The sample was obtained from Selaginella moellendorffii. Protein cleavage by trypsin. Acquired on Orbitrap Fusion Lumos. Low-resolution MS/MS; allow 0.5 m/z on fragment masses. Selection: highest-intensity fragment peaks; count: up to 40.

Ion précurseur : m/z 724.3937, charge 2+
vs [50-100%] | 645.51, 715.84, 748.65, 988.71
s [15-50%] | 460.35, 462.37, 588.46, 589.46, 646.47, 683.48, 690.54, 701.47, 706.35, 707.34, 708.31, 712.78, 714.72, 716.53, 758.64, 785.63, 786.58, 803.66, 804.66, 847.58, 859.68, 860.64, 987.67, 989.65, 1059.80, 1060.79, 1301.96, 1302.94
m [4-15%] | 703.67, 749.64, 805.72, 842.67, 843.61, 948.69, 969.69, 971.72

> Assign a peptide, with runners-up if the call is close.
GFAIAETIGQDVVK
Reliability: 99%

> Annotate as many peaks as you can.
588.46: y5+, 645.51: y6+, 758.64: y7+, 859.68: y8+, 988.71: y9+, 1059.80: y10+, 589.46: b6+, 690.54: b7+, 803.66: b8+, 860.64: b9+, 1301.96: b13+, 785.63: b8-H2O+, 460.35: b5+ or y4+, 842.67: y8-NH3+ or b9-H2O+, 971.72: y9-NH3+ or b10-NH3+, 715.84: precursor-H2O++, 646.47: y6+ M+1, 786.58: b8-H2O+ M+1, 804.66: b8+ M+1, 989.65: y9+ M+1, 1302.94: b13+ M+1